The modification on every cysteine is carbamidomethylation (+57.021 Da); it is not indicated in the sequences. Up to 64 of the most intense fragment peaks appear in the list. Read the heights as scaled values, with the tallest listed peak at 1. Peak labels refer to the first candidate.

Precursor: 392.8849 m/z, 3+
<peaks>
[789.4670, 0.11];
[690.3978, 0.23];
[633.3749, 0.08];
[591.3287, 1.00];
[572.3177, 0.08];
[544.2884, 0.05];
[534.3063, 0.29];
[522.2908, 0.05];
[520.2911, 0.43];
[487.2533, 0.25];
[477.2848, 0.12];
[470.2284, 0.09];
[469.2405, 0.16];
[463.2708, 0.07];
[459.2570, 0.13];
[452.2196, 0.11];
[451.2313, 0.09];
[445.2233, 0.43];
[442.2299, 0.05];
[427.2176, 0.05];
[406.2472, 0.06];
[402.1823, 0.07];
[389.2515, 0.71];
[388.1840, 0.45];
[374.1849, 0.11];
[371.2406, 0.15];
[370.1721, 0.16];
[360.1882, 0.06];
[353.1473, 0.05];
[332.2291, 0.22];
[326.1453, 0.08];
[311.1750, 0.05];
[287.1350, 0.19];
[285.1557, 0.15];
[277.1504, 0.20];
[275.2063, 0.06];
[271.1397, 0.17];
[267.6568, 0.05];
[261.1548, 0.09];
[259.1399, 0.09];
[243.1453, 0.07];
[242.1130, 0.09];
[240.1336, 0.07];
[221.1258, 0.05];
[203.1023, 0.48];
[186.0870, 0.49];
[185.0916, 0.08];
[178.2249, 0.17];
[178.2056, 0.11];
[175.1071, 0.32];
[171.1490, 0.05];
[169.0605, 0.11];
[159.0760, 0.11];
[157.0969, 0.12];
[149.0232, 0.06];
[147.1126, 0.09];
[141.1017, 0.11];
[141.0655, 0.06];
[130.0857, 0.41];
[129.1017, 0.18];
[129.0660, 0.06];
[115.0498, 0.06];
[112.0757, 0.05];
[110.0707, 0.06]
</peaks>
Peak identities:
ion	m/z
y1-H2O	129.1017
y1-NH3	130.0857
int. TG-H2O	141.0655
y1	147.1126
int. TG	159.0760
a2	175.1071
b2-H2O	185.0916
int. GQ	186.0870
b2	203.1023
b3-H2O	242.1130
int. GQV	285.1557
int. TGQ	287.1350
a4	360.1882
b4-H2O	370.1721
y2-H2O	371.2406
int. MK(gg)	374.1849
b4	388.1840
y2	389.2515
int. AMK(gg)	445.2233
a5	459.2570
b5-H2O	469.2405
b5-NH3	470.2284
b5	487.2533
y3	520.2911
int. VAMK(gg)	544.2884
y4	591.3287
y5	690.3978
y6	789.4670
Best candidate: TTGQVVAMK(gg)K
Certainty: 0.99
Modified residues: a diglycine remnant of ubiquitin on K9
Formula: C49H89N15O16S
Precursor error: -0.3 ppm
Share of listed intensity explained: 68%
Protein: Cyclin-dependent kinase 1 (CDK1, P06493)
Residues the ladder does not order: G3-Q4

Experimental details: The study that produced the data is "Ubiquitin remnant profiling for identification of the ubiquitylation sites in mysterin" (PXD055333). In terms of species, the sample is from Homo sapiens. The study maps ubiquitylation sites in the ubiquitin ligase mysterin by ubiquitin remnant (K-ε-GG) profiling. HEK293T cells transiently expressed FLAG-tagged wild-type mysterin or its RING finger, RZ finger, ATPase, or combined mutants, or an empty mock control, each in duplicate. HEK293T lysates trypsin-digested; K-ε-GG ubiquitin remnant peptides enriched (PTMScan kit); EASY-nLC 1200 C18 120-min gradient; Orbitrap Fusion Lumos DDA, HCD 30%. The sample: strain: HEK293T; material: cells; genotype: mysterin RING finger mutant (H4014N) overexpression; extract: K-ε-GG ubiquitin remnant peptide enrichment. Digestion: trypsin. MS instrument: Orbitrap Fusion Lumos | fragmentation: HCD.